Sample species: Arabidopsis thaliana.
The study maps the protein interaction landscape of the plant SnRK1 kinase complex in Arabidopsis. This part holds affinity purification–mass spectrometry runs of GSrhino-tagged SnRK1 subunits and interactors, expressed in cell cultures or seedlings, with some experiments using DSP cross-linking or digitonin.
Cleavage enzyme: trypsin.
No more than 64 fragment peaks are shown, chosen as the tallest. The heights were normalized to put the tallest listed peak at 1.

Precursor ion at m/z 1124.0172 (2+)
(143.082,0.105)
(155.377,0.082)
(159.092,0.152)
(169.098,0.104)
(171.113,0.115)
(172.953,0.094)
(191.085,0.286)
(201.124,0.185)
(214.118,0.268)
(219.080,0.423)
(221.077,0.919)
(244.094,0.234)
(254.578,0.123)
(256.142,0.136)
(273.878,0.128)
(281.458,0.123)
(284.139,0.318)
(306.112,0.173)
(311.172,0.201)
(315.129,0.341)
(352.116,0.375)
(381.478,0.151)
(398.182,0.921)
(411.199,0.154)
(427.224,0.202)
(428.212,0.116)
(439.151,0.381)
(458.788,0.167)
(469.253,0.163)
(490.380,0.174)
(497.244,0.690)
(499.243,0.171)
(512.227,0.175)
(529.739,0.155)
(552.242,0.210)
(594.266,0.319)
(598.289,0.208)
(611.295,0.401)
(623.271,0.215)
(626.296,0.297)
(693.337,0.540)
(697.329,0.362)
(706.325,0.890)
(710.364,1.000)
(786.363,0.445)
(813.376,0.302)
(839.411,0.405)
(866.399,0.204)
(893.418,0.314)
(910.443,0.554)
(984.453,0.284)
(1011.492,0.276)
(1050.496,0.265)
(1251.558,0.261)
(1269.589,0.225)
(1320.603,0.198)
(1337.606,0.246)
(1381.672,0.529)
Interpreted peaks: y2 (221.077) | y3 (352.116) | y4 (439.151) | y5 (552.242) | y6 (623.271) | y13 (1337.606) | b2 (214.118) | b3 (311.172) | b4 (497.244) | b5 (611.295) | b6 (710.364) | b7 (839.411) | b8 (910.443) | b9 (1011.492) | b13 (1381.672) | b5-NH3 (594.266) | b6-NH3 (693.337) | b8-NH3 (893.418) | b12-NH3 (1251.558) | int(SM-CO) (191.085) | int(LS) (201.124) | int(SM) (219.080) | int(NE) (244.094) | int(PW) (284.139) | int(SMS) (306.112) | int(NEA) (315.129) | int(NPW) (398.182) | int(EALN) (428.212) | int(NPWN) (512.227) | int(PWNVE) (626.296) | int(PWNVEA) (697.329) | imm W (159.092)
Likeliest peptide: VNPWNVEATGEALNEALSMSD (very high)
Chemical formula: C95H147N25O36S
Calculated monoisotopic mass: 2246.0161 Da
Error: +1.7 ppm
Backbone bonds with an ion: 14 of 20
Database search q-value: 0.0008
Neutral mass: 2246.020 Da
Specificity: one end was not made by the enzyme